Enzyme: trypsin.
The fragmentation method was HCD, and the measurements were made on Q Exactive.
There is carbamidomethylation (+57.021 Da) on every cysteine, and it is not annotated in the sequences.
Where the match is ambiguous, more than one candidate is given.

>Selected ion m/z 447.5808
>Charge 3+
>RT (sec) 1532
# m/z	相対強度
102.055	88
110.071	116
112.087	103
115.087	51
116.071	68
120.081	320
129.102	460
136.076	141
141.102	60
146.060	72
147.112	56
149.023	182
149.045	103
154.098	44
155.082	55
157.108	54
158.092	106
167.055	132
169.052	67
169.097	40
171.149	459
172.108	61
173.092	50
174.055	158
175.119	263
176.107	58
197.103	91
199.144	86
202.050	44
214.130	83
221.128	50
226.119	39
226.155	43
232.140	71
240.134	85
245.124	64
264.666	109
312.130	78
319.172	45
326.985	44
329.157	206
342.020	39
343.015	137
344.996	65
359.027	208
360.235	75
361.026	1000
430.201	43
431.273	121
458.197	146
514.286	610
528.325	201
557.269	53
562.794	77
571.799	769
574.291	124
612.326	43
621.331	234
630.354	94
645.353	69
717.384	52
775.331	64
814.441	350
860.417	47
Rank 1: VVDGRPSPTLGSR (99%)
Chemical formula: C56H97N19O19; Monoisotopic mass: 1339.7208 Da; Precursor error: -0.2 ppm; Matched intensity: 40%; Bonds covered: 8 of 12; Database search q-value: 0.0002; Precursor neutral mass: 1339.721 Da
What each peak is:
112.09,imm R-NH3
157.11,y1-H2O
158.09,y1-NH3
171.15,a2
175.12,y1
199.14,b2
245.12,y2-NH3
319.17,y3
329.16,DGR internal
514.29,y10++
562.79,y11-H2O++
571.80,y11++
612.33,y12-H2O++
621.33,y12++
630.35,y6
717.38,y7
814.44,y8